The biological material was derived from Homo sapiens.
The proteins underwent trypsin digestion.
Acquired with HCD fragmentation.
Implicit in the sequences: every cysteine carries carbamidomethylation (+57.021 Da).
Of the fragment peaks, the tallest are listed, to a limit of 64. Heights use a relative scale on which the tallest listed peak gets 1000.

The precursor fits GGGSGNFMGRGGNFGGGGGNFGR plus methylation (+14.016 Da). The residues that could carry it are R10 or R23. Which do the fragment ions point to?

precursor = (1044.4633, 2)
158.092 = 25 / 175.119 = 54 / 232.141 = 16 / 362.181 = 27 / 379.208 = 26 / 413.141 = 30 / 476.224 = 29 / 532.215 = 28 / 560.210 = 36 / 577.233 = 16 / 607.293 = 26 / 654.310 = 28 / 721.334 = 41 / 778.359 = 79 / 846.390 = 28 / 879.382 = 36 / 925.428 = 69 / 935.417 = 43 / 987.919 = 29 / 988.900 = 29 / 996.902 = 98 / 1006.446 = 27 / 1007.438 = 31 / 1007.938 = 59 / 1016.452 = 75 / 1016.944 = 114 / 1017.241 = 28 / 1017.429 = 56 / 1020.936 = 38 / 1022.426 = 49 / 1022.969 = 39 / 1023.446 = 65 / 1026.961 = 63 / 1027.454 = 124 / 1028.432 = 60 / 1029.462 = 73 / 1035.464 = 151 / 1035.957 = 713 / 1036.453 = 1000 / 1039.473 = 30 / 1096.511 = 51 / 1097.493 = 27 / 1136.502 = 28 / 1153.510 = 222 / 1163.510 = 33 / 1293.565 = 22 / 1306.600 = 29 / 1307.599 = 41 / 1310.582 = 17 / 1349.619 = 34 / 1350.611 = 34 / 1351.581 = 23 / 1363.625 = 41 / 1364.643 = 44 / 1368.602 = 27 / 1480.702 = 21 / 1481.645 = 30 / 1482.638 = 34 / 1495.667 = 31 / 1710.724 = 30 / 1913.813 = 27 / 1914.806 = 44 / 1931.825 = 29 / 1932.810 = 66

The ion evidence from y_9 at 778.359, y_10 at 925.428 and y_13 at 1153.510 matches a modified R10 and not a modification on R23. The position is R10, as in GGGSGNFMGR(+14.02)GGNFGGGGGNFGR.

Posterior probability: 99%
Matched peaks:
m/z 158.092: y_1-NH3
m/z 175.119: y_1
m/z 232.141: y_2
m/z 362.181: y_3-NH3
m/z 379.208: y_3
m/z 413.141: b_6-NH3
m/z 476.224: y_4-NH3
m/z 560.210: b_7-NH3
m/z 577.233: b_7
m/z 607.293: y_6
m/z 721.334: y_8
m/z 778.359: y_9
m/z 925.428: y_10
m/z 935.417: b_10
m/z 1007.438: y_22-NH3 2+
m/z 1007.938: y_22-NH3 2+ isotope
m/z 1022.426: y_11-NH3
m/z 1035.464: p-H2O 2+
m/z 1035.957: p-NH3 2+
m/z 1036.453: p-NH3 2+ isotope
m/z 1039.473: y_11
m/z 1096.511: y_12
m/z 1136.502: y_13-NH3
m/z 1153.510: y_13
m/z 1163.510: b_13
m/z 1293.565: b_14-NH3
m/z 1306.600: y_14-NH3
m/z 1307.599: y_14-NH3 isotope
m/z 1310.582: b_14
m/z 1363.625: y_15-NH3
m/z 1481.645: b_17
m/z 1482.638: b_17 isotope
m/z 1913.813: b_22
m/z 1914.806: b_22 isotope